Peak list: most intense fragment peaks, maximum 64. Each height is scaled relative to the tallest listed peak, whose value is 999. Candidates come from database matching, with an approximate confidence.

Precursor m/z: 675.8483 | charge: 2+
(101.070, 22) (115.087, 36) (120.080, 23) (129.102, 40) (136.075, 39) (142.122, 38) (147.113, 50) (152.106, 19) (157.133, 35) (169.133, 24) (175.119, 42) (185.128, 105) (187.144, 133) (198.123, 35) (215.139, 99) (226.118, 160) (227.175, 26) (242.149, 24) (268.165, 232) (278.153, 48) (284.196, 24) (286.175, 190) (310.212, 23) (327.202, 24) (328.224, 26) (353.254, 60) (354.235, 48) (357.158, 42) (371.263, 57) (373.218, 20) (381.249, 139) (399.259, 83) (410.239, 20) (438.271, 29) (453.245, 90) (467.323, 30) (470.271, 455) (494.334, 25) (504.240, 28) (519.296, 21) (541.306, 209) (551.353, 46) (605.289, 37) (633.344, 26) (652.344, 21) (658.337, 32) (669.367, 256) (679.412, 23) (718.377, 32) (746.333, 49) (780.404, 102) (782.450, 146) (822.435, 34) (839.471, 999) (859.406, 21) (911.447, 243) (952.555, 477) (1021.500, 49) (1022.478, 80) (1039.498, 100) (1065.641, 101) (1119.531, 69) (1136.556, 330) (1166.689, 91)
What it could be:
* LTPQMFNQLMK: confident
Modifications: none; Matched intensity: 24%; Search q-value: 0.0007
Matched peaks: y9 = 1136.556 | y7 = 911.447 | a2 = 187.144 | y6 = 780.404 | y8 = 1039.498 | b2 = 215.139 | y8-17 = 1022.478 | y9-17 = 1119.531 | y1 = 147.113 | internal PQMFNQ = 746.333 | y2 = 278.153 | internal PQM = 357.158 | y1-18 = 129.102 | y5 = 633.344 | a3 = 284.196 | F immonium = 120.080 | Q immonium = 101.070 | y4 = 519.296

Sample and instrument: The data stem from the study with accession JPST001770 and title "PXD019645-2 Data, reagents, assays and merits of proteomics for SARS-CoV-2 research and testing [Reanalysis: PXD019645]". The protein sample was treated with trypsin for digestion. Source instrument: Orbitrap Fusion Lumos.